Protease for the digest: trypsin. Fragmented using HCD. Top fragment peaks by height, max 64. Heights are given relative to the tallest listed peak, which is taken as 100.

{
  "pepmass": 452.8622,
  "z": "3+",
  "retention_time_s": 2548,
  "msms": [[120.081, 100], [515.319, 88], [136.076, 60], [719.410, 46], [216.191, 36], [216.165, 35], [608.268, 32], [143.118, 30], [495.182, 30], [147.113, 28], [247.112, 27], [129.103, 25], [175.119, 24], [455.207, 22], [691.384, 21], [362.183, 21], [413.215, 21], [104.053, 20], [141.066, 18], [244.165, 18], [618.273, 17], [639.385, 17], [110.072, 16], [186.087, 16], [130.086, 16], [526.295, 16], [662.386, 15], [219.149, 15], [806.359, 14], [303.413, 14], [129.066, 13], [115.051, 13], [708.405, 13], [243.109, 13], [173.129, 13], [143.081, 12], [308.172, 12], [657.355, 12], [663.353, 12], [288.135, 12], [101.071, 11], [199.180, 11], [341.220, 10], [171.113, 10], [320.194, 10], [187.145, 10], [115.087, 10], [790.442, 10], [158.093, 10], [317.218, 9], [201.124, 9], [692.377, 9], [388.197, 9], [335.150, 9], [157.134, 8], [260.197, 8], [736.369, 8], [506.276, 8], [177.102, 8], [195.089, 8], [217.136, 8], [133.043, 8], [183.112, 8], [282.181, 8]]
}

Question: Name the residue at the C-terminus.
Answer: Arginine, symbol R.

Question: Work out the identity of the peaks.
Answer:
175.119 y1
335.150 y2
495.182 y3
608.268 y4
195.089 b2
308.172 b3
455.207 b4
618.273 b5
158.093 y1-NH3
104.053 M immonium
110.072 H immonium
133.043 C(cam) immonium
136.076 Y immonium

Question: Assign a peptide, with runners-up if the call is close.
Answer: GHLM[+15.9949]YMLC[+57.0215]C[+57.0215]R - 98%

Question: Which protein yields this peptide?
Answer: Defensin, alpha, 30 (Defa30, E9QPZ2, Mus musculus), residues 84 to 93.

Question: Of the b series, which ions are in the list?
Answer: b2, b3, b4 and b5.